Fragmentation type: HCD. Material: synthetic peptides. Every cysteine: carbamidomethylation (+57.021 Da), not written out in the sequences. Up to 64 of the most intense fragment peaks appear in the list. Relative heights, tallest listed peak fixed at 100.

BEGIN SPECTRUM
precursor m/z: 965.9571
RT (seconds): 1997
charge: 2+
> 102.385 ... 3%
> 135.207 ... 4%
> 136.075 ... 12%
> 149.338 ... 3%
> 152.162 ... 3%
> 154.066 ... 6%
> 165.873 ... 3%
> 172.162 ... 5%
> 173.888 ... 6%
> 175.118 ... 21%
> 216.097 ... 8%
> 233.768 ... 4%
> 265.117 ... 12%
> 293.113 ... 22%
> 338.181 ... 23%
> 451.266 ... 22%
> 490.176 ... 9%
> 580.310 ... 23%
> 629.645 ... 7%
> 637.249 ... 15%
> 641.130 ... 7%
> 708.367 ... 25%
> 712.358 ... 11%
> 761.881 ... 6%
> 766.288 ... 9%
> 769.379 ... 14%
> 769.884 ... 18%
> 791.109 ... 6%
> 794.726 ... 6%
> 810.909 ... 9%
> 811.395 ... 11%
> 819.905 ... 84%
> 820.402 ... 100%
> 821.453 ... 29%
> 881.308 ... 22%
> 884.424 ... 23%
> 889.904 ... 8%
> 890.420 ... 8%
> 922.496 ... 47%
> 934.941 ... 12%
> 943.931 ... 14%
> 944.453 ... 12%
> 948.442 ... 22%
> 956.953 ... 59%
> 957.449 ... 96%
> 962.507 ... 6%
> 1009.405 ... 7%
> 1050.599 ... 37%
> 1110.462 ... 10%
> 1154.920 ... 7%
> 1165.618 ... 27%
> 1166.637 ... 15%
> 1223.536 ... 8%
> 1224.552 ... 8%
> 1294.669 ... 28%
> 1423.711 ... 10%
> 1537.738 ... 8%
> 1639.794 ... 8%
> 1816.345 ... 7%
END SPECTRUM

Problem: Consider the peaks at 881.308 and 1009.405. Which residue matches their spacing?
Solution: Delta = 128.097; match: lysine (K) (residue mass 128.095).

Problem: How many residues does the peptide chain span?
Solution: Number of residues: 15.

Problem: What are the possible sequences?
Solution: YETNEEDKTLQEIYR, 99%

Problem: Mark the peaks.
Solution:
136.075,immonium Y
175.118,y1
216.097,int(TN)
265.117,a2
293.113,b2
338.181,y2
451.266,y3
580.310,y4
637.249,b5
708.367,y5
712.358,y11²⁺
766.288,b6
769.379,y12²⁺
769.884,y12²⁺ isotope
810.909,y13-H2O²⁺
811.395,y13-NH3²⁺
819.905,y13²⁺
820.402,y13²⁺ isotope
821.453,y6
881.308,b7
884.424,y14²⁺
922.496,y7
956.953,precursor-H2O²⁺
957.449,precursor-NH3²⁺
1009.405,b8
1050.599,y8
1110.462,b9
1165.618,y9
1223.536,b10
1294.669,y10
1423.711,y11
1537.738,y12

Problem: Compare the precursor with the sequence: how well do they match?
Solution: From the calculated m/z, 965.9551, an error of +2.1 ppm follows.